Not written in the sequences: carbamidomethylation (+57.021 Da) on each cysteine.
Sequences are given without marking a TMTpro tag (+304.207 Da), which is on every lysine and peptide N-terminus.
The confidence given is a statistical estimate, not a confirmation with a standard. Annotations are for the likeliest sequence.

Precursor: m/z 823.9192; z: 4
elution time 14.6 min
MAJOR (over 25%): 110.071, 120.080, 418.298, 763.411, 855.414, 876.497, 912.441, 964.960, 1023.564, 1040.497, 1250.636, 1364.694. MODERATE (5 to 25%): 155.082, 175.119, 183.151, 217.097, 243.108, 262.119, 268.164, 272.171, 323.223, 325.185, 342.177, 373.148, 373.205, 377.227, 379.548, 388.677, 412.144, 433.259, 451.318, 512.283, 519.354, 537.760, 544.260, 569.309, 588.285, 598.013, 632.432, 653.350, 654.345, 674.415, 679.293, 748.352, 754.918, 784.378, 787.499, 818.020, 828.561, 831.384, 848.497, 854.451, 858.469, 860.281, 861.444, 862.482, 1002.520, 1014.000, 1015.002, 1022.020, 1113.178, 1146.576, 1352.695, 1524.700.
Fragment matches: {"y1": 175.12, "y2": 272.17, "y5": 653.35, "y6": 784.38, "y7": 855.41, "y8": 912.44, "y9": 1040.50, "y11": 1250.64, "y12": 1364.69, "y13": 1524.70, "y14++": 831.38, "y17++": 964.96, "b1": 418.30, "b2": 519.35, "b4": 763.41, "b5": 876.50, "b6": 1023.56, "b15++": 1022.02, "internal-PG": 155.08, "internal-NQ": 243.11, "internal-FN": 262.12, "internal-PGI": 268.16, "internal-QVP": 325.19, "internal-NQV": 342.18, "internal-PGIHCN": 679.29, "immonium H": 110.07, "immonium F": 120.08}
Match: LTEDLFNQVPGIHCNPLQGAMYAFPR
Reliability: 99%
Other candidates: nothing close
PTMs: only the fixed ones | Molecular formula: C142[13C]7H227N37[15N]2O41S2 | Monoisotopic mass: 3291.6494 Da | Matched intensity: 66% | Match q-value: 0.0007 | From protein: Alanine aminotransferase 2 (GPT2, Q8TD30) | Precursor neutral mass: 3291.648 Da | Order not shown by the fragments: E3-D4, N7-V9, P10-I12, P16-L17, Y22-F24

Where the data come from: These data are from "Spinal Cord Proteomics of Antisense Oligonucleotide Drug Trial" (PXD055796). Biological source: Homo sapiens. Recorded for this sample: run type: fraction series; material: spinal cord tissue; extract: high-pH reversed-phase peptide fraction; fraction: 23. The proteins had been digested by trypsin. Note that the data were acquired on Orbitrap Astral with HCD fragmentation.